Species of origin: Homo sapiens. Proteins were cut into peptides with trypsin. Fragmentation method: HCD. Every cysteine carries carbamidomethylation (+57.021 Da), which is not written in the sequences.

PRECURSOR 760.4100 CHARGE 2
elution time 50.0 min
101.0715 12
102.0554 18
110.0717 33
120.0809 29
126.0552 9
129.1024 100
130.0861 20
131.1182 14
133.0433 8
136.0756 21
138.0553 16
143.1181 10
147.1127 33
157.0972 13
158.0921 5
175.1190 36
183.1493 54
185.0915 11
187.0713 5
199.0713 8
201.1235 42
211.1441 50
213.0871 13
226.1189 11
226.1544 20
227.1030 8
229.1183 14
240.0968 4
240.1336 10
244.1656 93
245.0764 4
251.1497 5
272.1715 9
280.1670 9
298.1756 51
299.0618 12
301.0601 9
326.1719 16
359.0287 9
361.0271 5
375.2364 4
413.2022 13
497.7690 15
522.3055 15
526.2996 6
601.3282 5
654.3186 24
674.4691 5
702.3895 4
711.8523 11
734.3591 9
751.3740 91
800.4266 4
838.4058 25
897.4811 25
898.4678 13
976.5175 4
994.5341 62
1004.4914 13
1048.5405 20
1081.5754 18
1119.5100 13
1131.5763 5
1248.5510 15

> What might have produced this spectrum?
{"DIPLSPPAQKNDPK": "confident"}

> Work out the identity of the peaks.
129.10 y1-H2O
244.17 y2
994.53 y9
298.18 a3
201.12 a2
147.11 y1
897.48 y8
654.32 int(PAQKND)
226.15 y2-H2O
130.09 y1-NH3
1081.58 y10
326.17 b3
497.77 y9^2
522.31 int(PPAQK)
229.12 b2
101.07 Imm-Q
601.33 y5
800.43 y7
976.52 y9-H2O
702.39 b7-H2O

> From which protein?
Rho GTPase-activating protein 25 (ARHGAP25, P42331), residues 358 to 371.

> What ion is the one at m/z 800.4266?
The signal at m/z 800.4266 is annotated y7: the last 7 residues (AQKNDPK), charge 1+.

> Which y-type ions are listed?
y1, y2, y5, y7, y8, y9 and y10.

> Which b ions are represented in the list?
b2 and b3.